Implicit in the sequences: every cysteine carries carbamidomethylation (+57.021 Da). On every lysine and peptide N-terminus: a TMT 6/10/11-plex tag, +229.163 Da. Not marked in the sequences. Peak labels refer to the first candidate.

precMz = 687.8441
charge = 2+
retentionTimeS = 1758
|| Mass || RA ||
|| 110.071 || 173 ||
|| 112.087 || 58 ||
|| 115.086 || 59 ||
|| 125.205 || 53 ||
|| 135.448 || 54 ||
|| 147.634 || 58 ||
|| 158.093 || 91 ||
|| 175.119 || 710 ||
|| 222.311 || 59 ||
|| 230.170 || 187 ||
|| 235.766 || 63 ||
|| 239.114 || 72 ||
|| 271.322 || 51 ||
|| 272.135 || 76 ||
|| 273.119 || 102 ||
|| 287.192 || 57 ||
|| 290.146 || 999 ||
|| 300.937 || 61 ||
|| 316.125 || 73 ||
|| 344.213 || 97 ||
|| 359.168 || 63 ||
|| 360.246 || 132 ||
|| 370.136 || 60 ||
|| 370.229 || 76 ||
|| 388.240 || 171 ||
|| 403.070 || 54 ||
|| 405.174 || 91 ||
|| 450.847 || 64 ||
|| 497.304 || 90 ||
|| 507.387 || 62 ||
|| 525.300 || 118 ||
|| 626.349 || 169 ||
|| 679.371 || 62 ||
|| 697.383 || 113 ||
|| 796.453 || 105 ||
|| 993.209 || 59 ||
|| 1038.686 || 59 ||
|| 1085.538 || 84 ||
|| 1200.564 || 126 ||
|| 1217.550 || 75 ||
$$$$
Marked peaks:
ion	m/z
immonium H	110.071
immonium R-17	112.087
y1-17	158.093
y1	175.119
whole tag	230.170
internal TH	239.114
y2-18	272.135
y2-17	273.119
b1	287.192
y2	290.146
a2	360.246
b2-18	370.229
b2	388.240
y3	405.174
a3	497.304
b3	525.300
b4	626.349
b5-18	679.371
b5	697.383
b6	796.453
b9	1085.538
b10	1200.564
Sequence: GTHTAVSSN[+0.9840]DR
Probability: 99%
PTMs: deamidation on N9 | Formula: C52[13C]4H92N17[15N]O22 | Calculated mass: 1373.6738 Da | Precursor error: -0.1 ppm | Matched intensity: 77% | Bonds covered: 9 of 10 | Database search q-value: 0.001 | Protein: Endoplasmic reticulum aminopeptidase 1 (ERAP1, Q9NZ08) | Protein positions: 626-636 | Taxon: Homo sapiens | Neutral mass: 1373.674 Da | Residues whose order the peaks leave open: none

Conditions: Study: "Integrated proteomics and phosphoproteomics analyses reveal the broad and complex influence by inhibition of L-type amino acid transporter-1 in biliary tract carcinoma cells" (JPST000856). Taxonomy: Homo sapiens. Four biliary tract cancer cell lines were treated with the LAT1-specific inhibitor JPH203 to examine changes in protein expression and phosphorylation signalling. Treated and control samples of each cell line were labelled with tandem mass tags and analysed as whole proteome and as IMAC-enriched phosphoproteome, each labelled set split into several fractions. Sample conditions: strain: KKU-100; material: biliary tract cancer cells; extract: whole proteome. Digest: trypsin. Recorded on Q Exactive.